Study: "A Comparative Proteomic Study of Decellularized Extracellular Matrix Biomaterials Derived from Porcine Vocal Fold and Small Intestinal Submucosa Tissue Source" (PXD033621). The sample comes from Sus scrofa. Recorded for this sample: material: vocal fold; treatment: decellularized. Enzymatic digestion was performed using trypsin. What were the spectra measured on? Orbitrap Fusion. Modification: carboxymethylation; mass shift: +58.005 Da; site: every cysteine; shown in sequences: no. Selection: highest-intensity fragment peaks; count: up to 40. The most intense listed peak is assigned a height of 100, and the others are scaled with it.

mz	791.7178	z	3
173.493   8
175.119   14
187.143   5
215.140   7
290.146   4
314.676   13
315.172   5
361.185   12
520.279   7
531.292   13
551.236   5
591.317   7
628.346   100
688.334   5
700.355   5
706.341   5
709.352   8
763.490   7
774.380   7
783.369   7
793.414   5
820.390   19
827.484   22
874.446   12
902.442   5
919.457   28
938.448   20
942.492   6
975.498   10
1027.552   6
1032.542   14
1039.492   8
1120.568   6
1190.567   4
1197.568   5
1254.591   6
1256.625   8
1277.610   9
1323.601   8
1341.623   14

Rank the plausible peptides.
1. KDLYAN(+0.98)NVLSGGTTM(+15.99)YPGIADR 0.85
2. KDLYANN(+0.98)VLSGGTTM(+15.99)YPGIADR 0.15
Same sequence; the site is what is uncertain.

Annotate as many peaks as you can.
175.119,y1
290.146,y2
314.676,y6^2
361.185,y3
520.279,b4
531.292,y5
591.317,b5
628.346,y6
688.334,b6-H2O
706.341,b6
709.352,b14-H2O^2
774.380,y7-NH3
783.369,b15-NH3^2
820.390,b7
874.446,y8-CH4SO
902.442,b8-NH3
919.457,b8
938.448,y8
975.498,y9-CH4SO
1032.542,b9
1039.492,y9
1197.568,y11
1254.591,y12
1323.601,y13-H2O
1341.623,y13

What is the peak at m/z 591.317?
The ion b5 gives the peak at m/z 591.317; it corresponds to the first 5 residues (KDLYA), charge 1+.

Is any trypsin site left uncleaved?
1 in total, after K1.

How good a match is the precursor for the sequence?
Calculated m/z: 791.7179; error: -0.1 ppm.

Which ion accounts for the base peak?
The peak at m/z 628.346 comes from y6, that is, the last 6 residues (PGIADR), charge 1+.